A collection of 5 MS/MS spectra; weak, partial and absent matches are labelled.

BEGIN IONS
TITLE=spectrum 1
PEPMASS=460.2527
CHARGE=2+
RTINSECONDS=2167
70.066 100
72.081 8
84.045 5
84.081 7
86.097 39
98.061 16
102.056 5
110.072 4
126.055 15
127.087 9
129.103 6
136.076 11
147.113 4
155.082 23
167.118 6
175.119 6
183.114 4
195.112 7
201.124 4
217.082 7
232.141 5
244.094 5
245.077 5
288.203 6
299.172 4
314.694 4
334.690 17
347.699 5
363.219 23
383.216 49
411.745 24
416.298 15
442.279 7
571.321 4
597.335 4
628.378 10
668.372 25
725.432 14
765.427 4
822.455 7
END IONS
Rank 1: PGPPEGPLR
Assignment confidence: 99%
Chemical formula: C41H66N12O12; Precursor error: -1.6 ppm; Backbone bonds with an ion: 7 of 8; Protein match: Bent, isoform F (bt, D1YSG0); Organism: Drosophila melanogaster
Fragment matches:
- 70.066: Imm-P
- 84.045: Imm-E-H2O
- 86.097: Imm-L/I
- 102.056: Imm-E
- 127.087: a_2
- 155.082: b_2
- 167.118: int PP-CO
- 175.119: y_1
- 195.112: int PP
- 288.203: y_2
- 334.690: y_6++
- 383.216: y_7++
- 442.279: y_4
- 571.321: y_5
- 668.372: y_6
- 765.427: y_7
- 822.455: y_8

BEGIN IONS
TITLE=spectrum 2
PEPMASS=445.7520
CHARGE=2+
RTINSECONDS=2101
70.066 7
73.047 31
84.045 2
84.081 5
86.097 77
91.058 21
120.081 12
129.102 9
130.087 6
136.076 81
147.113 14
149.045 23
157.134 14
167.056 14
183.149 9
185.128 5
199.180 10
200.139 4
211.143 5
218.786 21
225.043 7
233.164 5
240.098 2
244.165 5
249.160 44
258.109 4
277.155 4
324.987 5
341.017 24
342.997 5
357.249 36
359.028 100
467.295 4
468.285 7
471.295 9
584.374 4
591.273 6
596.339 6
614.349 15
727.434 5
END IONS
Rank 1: YIEQPIK
Assignment confidence: 95%
Chemical formula: C42H67N9O12; Precursor error: -1.7 ppm; Backbone bonds with an ion: 4 of 6; Protein match: Bent, isoform F (bt, D1YSG0); Organism: Drosophila melanogaster
Fragment matches:
- 70.066: Imm-P
- 84.045: Imm-E-H2O
- 84.081: Imm-K-NH3
- 86.097: Imm-L/I
- 129.102: y_1-H2O
- 130.087: y_1-NH3
- 136.076: Imm-Y
- 147.113: y_1
- 183.149: int PI-CO
- 211.143: int PI
- 240.098: int EQ-H2O
- 249.160: a_2
- 258.109: int EQ
- 277.155: b_2
- 357.249: y_3
- 467.295: y_4-H2O
- 468.285: y_4-NH3
- 596.339: y_5-H2O
- 614.349: y_5
- 727.434: y_6

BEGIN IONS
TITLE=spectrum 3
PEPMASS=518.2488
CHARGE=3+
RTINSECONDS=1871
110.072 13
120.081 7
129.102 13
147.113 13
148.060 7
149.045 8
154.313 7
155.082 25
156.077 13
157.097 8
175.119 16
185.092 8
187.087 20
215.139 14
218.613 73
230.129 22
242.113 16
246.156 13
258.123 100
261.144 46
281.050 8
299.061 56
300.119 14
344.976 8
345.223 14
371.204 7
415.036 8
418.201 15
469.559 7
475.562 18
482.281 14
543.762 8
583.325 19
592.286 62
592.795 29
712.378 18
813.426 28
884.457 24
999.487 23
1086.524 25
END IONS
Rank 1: AGPGSPSDATETHVAR
Assignment confidence: 99%
Chemical formula: C63H101N21O25; Precursor error: -2.0 ppm; Backbone bonds with an ion: 12 of 15; Protein match: Bent, isoform F (bt, D1YSG0); Organism: Drosophila melanogaster
Fragment matches:
- 110.072: Imm-H
- 175.119: y_1
- 242.113: int PGS
- 246.156: y_2
- 300.119: int PSD
- 345.223: y_3
- 475.562: y_14+++
- 482.281: y_4
- 543.762: y_10++
- 583.325: y_5
- 592.286: y_11++
- 712.378: y_6
- 813.426: y_7
- 884.457: y_8
- 999.487: y_9
- 1086.524: y_10

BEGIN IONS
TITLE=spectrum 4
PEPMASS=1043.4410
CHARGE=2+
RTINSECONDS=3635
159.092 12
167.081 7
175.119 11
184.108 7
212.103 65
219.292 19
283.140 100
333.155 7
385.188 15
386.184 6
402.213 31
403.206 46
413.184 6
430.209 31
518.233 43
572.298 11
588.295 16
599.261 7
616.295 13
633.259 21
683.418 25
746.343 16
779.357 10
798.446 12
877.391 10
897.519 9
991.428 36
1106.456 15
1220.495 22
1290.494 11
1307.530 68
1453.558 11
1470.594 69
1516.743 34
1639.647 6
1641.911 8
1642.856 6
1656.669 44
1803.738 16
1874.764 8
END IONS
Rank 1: PNAFWYSNDNMLDDNNR
Assignment confidence: 99%
Chemical formula: C89H124N26O31S; Precursor error: +1.3 ppm; Backbone bonds with an ion: 14 of 16; Protein match: Bent, isoform F (bt, D1YSG0); Organism: Drosophila melanogaster
Fragment matches:
- 159.092: Imm-W
- 175.119: y_1
- 184.108: a_2
- 212.103: b_2
- 283.140: b_3
- 333.155: int NAF
- 402.213: a_4
- 403.206: y_3
- 413.184: b_4-NH3
- 430.209: b_4
- 518.233: y_4
- 588.295: a_5
- 599.261: b_5-NH3
- 616.295: b_5
- 633.259: y_5
- 746.343: y_6
- 779.357: b_6
- 877.391: y_7
- 991.428: y_8
- 1106.456: y_9
- 1220.495: y_10
- 1290.494: y_11-NH3
- 1307.530: y_11
- 1453.558: y_12-NH3
- 1470.594: y_12
- 1639.647: y_13-NH3
- 1656.669: y_13
- 1803.738: y_14
- 1874.764: y_15

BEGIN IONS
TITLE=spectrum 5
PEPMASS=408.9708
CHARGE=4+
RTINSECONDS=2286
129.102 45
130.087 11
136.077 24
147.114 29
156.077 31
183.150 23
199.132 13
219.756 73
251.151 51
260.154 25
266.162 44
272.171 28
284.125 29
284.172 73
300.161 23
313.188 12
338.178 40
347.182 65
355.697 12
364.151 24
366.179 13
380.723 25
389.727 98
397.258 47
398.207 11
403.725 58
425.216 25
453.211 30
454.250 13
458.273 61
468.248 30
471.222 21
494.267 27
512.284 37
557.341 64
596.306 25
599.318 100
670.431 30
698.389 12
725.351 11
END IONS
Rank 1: PSKPEGPIEVSDIHK
Assignment confidence: 50%
Close rivals: PSKPEGPLEVSDIHK (prob. 50%)
Fragment matches, taking the likeliest candidate:
- 129.102: y_1-H2O
- 130.087: y_1-NH3
- 147.114: y_1
- 199.132: y_3++
- 251.151: int IH
- 266.162: y_2-H2O
- 284.125: int PEG
- 284.172: y_2
- 300.161: y_5++
- 313.188: b_3
- 338.178: b_7-H2O++
- 347.182: b_7++
- 366.179: int DIH
- 397.258: y_3
- 403.725: b_8++
- 453.211: int SDIH
- 468.248: b_9++
- 494.267: y_4-H2O
- 512.284: y_4
- 596.306: b_6
- 599.318: y_5
- 698.389: y_6

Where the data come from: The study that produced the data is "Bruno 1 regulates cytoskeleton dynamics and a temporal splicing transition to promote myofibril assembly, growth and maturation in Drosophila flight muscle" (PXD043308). The sample is from Drosophila melanogaster. Proteins were digested with trypsin. MS instrument: Q Exactive HF | fragmentation: HCD.